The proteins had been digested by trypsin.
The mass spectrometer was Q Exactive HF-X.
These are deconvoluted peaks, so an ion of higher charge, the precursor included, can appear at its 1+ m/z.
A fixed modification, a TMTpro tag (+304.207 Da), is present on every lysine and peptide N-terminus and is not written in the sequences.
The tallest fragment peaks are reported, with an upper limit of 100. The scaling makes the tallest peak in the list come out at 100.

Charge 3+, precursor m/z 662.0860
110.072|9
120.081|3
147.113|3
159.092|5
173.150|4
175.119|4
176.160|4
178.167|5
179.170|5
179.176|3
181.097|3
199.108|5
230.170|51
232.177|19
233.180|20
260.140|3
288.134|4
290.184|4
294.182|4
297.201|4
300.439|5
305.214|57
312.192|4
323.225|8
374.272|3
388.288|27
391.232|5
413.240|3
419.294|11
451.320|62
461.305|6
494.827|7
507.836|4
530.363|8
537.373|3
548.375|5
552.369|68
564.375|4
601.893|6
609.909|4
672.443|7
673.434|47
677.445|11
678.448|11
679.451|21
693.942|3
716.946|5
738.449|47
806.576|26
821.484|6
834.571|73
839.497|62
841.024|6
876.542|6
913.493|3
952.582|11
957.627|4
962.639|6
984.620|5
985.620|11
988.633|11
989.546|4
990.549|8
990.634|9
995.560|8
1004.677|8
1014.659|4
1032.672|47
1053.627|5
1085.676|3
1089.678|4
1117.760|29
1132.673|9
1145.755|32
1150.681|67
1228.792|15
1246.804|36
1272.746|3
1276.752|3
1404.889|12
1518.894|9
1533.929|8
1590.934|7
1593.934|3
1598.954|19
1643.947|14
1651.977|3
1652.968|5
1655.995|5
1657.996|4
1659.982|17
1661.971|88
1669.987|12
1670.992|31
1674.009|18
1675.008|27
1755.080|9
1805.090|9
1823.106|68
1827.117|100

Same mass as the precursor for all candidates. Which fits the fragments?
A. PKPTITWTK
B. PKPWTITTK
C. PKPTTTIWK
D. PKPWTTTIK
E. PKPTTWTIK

Choose A, PKPTITWTK. For the b and y ions, the match counts are 13 for A, 7 for B, 7 for C, 5 for D and 7 for E.

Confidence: very high, 99%
Peak assignments:
y1	451.320
y2	552.369
y3	738.449
y4	839.497
y5	952.582
y6	1053.627
y7	1150.681
b2	834.571
b4	1032.672
b5	1145.755
b6	1246.804
b7 2+	716.946
b8	1533.929
y4-H2O	821.484
y7-H2O	1132.673
b4-H2O	1014.659
b4-H2O 2+	507.836
b5-H2O 2+	564.375
b6-H2O	1228.792
a1	374.272
a2	806.576
a4	1004.677
a5	1117.760
int. PTI-H2O	294.182
int. PTI	312.192
int. PTIT	413.240
W immonium	159.092
cleaved tag	305.214